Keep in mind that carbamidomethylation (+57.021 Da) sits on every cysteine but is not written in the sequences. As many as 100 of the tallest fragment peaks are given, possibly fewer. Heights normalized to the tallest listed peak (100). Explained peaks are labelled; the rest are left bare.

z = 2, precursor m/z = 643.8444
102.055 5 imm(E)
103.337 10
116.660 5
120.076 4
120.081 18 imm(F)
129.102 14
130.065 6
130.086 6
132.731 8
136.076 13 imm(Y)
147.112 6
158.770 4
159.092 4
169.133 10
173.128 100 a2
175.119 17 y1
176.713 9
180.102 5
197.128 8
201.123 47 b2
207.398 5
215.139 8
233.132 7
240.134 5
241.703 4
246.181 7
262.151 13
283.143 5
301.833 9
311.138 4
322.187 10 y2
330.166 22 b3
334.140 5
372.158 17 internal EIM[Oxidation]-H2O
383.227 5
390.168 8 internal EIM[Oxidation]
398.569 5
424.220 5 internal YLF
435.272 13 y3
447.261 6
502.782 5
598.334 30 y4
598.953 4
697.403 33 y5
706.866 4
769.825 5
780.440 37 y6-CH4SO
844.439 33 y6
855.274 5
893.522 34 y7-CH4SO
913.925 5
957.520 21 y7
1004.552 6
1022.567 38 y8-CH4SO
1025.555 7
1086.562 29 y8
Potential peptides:
1. SLEIM[Oxidation]VYLFR (confidence 0.99)
Mods: oxidation on M5 | Matched intensity: 70% | Bonds covered: 8 of 9 | Precursor neutral mass: 1285.674 Da | Termini: one end was not made by the enzyme | Residues whose order the peaks leave open: S1-L2

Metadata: Biological source: Stylophora pistillata. Bleached skeletal powder cross-linked with BS3 (5 or 10 mM), decalcified in 0.5 M EDTA into soluble and insoluble fractions, SDS-PAGE stacked, in-gel trypsin digestion; C18 reversed-phase LC-MS/MS on Q Exactive HF, cross-link search. Digestion protease: trypsin. Mass spectrometer: Q Exactive HF.